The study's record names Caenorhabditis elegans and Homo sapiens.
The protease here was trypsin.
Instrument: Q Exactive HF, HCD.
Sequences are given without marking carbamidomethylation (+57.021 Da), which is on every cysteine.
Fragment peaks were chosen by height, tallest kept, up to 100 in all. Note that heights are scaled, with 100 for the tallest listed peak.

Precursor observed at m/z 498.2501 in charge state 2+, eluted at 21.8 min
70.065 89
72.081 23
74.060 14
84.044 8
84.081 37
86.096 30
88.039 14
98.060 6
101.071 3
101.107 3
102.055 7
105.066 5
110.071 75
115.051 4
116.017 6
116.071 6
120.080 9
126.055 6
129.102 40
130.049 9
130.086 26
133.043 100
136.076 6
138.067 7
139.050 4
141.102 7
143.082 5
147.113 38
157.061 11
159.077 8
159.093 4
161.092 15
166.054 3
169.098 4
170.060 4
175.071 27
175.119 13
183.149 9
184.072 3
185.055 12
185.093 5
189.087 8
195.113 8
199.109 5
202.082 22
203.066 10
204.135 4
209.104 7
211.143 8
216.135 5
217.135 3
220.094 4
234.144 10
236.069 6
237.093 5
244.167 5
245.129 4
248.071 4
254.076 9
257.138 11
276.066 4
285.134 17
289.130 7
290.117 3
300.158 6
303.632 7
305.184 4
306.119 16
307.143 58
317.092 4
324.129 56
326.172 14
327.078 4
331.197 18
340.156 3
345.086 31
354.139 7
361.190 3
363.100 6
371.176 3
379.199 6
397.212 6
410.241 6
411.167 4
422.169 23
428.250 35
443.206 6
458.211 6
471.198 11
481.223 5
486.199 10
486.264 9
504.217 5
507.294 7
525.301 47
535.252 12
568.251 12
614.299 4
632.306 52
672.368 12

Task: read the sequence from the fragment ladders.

The precursor m/z of 498.2501 at charge 2+ translates to a neutral mass of 994.486 Da.

We read the y series from the C-terminus, starting from water plus a proton (19.018):
y1 147.113: +128.095 = K
y2 234.144: +87.031 = S
y3 331.197: +97.053 = P
y4 428.250: +97.053 = P
y5 525.301: +97.051 = P
y6 672.368: +147.067 = F
The last y ion falls 323.12 short of MH+, which corresponds to a gap (could be H + W, in either order)

b-ion series, N-terminus onward, starting at 1.007 (a proton):
b? 324.129: +323.122 = a gap (could be H + W, in either order)
b? 471.198: +147.069 = F
b? 568.251: +97.053 = P

What the steps support is [323.122]FPPPSK; they leave the rest open.

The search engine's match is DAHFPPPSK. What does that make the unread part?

323.122 Da is DAH, whose residues add up to 323.123.
Calculated mass 994.487 Da; observed 994.486 Da.

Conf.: 99%
Fragment matches: imm P 70.065, imm H 110.071, b3 324.129, y5 525.301, y1-H2O 129.102, y1 147.113, imm K-NH3 84.081, y4 428.250, y1-NH3 130.086, y3 331.197, b3-H2O 306.119, a1 88.039, b5 568.251, y6 672.368, b4 471.198, y2 234.144, imm F 120.080, a2 159.077, y5-H2O 507.294, a4 443.206, int(PPPS) 379.199, y4-H2O 410.241, y2-H2O 216.135, imm K 101.107